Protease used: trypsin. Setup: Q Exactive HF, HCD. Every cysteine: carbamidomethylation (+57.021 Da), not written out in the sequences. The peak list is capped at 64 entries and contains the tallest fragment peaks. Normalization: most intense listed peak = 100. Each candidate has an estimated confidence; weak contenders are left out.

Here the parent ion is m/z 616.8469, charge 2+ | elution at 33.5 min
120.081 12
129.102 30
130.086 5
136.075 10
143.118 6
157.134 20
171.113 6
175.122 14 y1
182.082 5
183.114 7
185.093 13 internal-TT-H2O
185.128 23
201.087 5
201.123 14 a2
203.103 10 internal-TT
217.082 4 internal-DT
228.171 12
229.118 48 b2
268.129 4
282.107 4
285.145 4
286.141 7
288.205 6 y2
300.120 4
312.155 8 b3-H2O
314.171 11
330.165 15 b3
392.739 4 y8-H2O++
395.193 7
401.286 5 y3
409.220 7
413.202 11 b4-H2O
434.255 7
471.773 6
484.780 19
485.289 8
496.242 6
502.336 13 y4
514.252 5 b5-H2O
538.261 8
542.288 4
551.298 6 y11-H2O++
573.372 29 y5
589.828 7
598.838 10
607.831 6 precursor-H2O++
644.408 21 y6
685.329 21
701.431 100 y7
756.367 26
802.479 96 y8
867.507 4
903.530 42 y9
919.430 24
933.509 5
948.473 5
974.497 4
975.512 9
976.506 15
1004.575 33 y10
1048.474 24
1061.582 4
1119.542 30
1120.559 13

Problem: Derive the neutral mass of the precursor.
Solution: With 1.00728 as the proton mass, (m/z − 1.00728) × 2 = 1231.679 Da.

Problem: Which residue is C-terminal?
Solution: Arginine, i.e. R.

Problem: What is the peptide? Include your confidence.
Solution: LDTTTGAATLLR
Assignment confidence: almost certain
Likely also present: IAEYAFEYAR/2 at m/z 616.80, with b2 185.13, b3 314.17, y3 409.22, y4 538.26, y5 685.33, y6 756.37, y7 919.43, y8 1048.47